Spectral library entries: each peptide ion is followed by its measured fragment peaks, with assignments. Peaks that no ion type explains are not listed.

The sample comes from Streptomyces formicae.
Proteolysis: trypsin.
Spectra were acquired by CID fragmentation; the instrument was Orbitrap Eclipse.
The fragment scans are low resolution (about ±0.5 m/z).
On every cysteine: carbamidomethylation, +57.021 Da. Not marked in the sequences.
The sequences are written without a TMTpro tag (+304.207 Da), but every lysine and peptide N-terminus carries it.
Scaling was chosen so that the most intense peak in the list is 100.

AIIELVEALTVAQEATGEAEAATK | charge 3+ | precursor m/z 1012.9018
451.31 (26.4%) (y1)
552.40 (49.6%) (y2)
553.43 (12.7%) (y2 isotope)
623.44 (28.0%) (y3)
624.41 (12.2%) (y3 isotope)
694.46 (23.1%) (y4)
764.40 (14.6%) (b12(2+))
823.46 (23.1%) (y5)
824.44 (10.8%) (y5 isotope)
877.49 (7.6%) (y6-17)
892.97 (18.1%) (b14(2+))
894.57 (25.0%) (y6)
895.49 (9.8%) (y6 isotope)
928.95 (7.9%) (b15(2+))
943.67 (12.2%) (b6)
1062.61 (8.7%) (y8-18)
1072.72 (8.9%) (b7)
1080.59 (21.1%) (y8)
1081.55 (9.8%) (y8 isotope)
1143.71 (9.1%) (b8)
1181.66 (9.5%) (y9)
1256.79 (26.6%) (b9)
1257.78 (26.4%) (b9 isotope)
1357.94 (12.7%) (b10)
1358.81 (9.3%) (b10 isotope)
1438.93 (95.0%) (b11-18)
1439.88 (100.0%) (b11-17)
1440.82 (28.0%) (b11-17 isotope)
1456.87 (16.7%) (b11)
1527.98 (10.6%) (b12)
1528.84 (10.2%) (b12 isotope)
Confidence: confident, 99%

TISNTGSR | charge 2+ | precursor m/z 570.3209
378.24 (4.0%) (a1)
406.27 (16.7%) (b1)
420.24 (4.7%) (y4)
491.34 (4.0%) (a2)
501.42 (4.2%) (b2-18)
519.36 (14.3%) (b2)
534.32 (7.6%) (y5)
561.30 (100.0%) (parent-18(2+))
606.37 (7.4%) (b3)
621.43 (8.0%) (y6)
720.40 (10.7%) (b4)
734.41 (21.0%) (y7)
821.49 (15.4%) (b5)
878.53 (10.9%) (b6)
965.51 (18.0%) (b7)
966.54 (4.1%) (b7 isotope)
Confidence: confident, 99%